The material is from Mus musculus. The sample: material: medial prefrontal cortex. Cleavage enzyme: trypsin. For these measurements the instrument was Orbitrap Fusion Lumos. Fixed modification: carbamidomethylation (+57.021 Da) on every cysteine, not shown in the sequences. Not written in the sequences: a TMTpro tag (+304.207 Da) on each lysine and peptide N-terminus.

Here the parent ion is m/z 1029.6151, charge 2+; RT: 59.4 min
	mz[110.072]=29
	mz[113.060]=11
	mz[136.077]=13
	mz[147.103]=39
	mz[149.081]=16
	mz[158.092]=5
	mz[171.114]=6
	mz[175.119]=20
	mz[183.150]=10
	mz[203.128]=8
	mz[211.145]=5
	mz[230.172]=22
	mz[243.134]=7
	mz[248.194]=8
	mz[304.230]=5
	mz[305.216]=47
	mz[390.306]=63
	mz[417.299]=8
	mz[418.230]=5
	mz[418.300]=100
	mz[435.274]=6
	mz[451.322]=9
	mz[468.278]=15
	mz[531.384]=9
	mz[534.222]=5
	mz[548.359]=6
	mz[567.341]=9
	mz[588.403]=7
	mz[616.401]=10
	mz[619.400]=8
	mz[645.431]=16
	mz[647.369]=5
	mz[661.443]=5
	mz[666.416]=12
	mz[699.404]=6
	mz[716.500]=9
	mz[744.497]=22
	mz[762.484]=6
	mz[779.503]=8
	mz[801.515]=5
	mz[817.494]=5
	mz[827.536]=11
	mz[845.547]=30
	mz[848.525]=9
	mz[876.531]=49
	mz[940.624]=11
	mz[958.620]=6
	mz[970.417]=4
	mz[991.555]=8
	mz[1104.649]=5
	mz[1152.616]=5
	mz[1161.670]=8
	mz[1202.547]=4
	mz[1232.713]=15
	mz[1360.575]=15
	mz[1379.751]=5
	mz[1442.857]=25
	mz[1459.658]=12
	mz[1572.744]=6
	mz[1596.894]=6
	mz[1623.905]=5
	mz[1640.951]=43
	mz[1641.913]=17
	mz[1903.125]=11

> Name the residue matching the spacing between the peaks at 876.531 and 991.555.
Gap of 115.024 observed, consistent with residue mass 115.027 for aspartate (D).

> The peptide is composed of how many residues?
16 amino acid residues.

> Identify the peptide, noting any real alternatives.
1) LPTPIAGLDNTILFLR	0.90

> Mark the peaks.
y1-NH3 at 158.09, int(GL) at 171.11, y1 at 175.12, int(PI-CO) at 183.15, int(PI) at 211.15, whole tag at 305.22, a1 at 390.31, b1 at 418.30, y3 at 435.27, y4 at 548.36, a3 at 588.40, b3 at 616.40, y5 at 661.44, y6 at 762.48, y7 at 876.53, y8 at 991.56, y9 at 1104.65, y10 at 1161.67, y11 at 1232.71, y13 at 1442.86, y15-NH3 at 1623.91, y15 at 1640.95

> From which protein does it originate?
LIM and calponin homology domains-containing protein 1 (Limch1, Q3UH68), residues 72 to 87.

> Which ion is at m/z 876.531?
mz=876.531; ion=y7; description=the last 7 residues (NTILFLR), charge 1+